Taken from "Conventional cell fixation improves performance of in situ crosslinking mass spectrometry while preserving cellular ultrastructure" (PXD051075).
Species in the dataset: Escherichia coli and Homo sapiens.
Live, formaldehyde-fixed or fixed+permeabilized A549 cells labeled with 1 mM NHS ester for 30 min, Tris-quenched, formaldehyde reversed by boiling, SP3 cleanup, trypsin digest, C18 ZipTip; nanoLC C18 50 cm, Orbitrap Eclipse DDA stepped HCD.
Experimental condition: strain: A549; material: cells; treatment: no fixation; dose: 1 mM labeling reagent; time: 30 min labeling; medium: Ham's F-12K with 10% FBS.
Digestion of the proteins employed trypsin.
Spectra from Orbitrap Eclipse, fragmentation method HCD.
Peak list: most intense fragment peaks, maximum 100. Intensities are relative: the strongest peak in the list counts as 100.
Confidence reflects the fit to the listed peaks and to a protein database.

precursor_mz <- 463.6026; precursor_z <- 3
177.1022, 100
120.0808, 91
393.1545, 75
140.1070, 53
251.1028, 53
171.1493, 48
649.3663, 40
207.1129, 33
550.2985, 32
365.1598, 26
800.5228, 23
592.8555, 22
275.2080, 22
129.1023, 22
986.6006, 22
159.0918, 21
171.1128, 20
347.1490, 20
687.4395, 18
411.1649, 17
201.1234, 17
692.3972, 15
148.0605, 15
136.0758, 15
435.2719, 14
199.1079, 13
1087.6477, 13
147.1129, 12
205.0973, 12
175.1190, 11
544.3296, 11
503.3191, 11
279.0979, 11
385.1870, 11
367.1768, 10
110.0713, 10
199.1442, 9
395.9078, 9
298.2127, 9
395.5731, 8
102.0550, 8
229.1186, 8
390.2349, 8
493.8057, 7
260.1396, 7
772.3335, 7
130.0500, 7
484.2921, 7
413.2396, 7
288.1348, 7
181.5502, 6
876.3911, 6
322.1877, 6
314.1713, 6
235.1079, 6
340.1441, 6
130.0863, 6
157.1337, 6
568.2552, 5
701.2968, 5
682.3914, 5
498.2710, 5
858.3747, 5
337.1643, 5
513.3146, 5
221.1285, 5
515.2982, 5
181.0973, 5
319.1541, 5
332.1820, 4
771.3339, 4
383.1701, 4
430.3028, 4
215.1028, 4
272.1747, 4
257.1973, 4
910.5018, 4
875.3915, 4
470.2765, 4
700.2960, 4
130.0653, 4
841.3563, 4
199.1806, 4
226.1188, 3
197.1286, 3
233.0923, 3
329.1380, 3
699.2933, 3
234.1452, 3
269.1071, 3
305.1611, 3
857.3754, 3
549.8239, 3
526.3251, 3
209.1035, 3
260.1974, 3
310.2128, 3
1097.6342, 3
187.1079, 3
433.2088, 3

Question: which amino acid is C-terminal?
Lysine [K].

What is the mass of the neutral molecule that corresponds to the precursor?
Neutral mass: 1387.786 Da; formula: (m/z − 1.00728) × 3.

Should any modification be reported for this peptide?
Yes; propionylation on K7.

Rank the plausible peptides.
GFPTWLK[Propionyl]LDKK
Estimated probability: 0.90
Other possibilities: none found

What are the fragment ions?
177.1022 = a(2) | 120.0808 = imm. F | 800.5228 = y(6) | 592.8555 = y(9)++ | 275.2080 = y(2) | 129.1023 = y(1)-H2O | 986.6006 = y(7) | 159.0918 = imm. W | 687.4395 = y(5) | 1087.6477 = y(8) | 147.1129 = y(1) | 205.0973 = b(2) | 544.3296 = y(8)++ | 503.3191 = y(4) | 385.1870 = b(4)-H2O | 395.9078 = y(9)+++ iso1 | 395.5731 = y(9)+++ | 390.2349 = y(3) | 493.8057 = y(7)++ | 484.2921 = int. WLK[Propionyl] | 413.2396 = int. K[Propionyl]LD | 130.0863 = y(1)-NH3 | 682.3914 = int. PTWLK[Propionyl] | 498.2710 = int. PTWL | 257.1973 = y(2)-H2O | 526.3251 = int. LK[Propionyl]LD | 187.1079 = y(3)-NH3++